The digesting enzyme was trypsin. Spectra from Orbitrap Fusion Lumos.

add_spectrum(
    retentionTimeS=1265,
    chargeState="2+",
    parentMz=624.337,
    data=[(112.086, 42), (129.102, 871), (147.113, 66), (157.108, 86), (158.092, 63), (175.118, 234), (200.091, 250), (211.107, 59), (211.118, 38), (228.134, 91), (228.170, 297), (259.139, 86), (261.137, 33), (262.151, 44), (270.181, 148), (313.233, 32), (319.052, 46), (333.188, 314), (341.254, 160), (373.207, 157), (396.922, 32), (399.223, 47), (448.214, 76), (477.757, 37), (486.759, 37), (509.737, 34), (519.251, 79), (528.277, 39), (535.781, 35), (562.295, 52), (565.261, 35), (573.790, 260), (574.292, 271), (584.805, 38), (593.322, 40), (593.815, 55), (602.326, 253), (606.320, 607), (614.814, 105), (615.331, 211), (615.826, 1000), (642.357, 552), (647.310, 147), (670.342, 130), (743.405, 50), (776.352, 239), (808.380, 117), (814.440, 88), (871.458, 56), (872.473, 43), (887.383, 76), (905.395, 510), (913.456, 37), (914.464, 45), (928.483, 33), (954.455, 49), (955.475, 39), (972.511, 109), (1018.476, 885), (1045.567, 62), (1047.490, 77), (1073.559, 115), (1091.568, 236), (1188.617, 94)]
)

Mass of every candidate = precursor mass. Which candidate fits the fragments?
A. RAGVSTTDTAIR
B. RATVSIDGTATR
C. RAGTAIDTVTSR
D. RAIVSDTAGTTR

Candidate D. Ion types: b and y; matched: 3 for A, 6 for B, 4 for C and 11 for D.

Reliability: very high, 99%
What each peak is: y1 = 175.12 | y6 = 606.32 | y8 = 808.38 | y11 = 1091.57 | b6 = 642.36 | b7 = 743.41 | b8 = 814.44 | b9 = 871.46 | b10 = 972.51 | b10 2+ = 486.76 | b11 = 1073.56 | y1-H2O = 157.11 | y1-NH3 = 158.09 | y2-NH3 = 259.14 | b2-NH3 = 211.12 | b10-NH3 = 955.48 | b10-H2O 2+ = 477.76 | b11-H2O 2+ = 528.28 | a3 = 313.23 | a11 = 1045.57 | precursor-H2O 2+ = 615.33 | precursor-NH3 2+ = 615.83 | Imm-R-NH3 = 112.09
Probably co-isolated: VKIEEQADGTR, 2+, precursor 623.32. Ions: b2 = 228.17 | y3 = 333.19 | b3 = 341.25 | y4 = 448.21 | y5 = 519.25 | y6 = 647.31 | y7 = 776.35 | y8 = 905.40 | b8 = 913.46 | y9 = 1018.48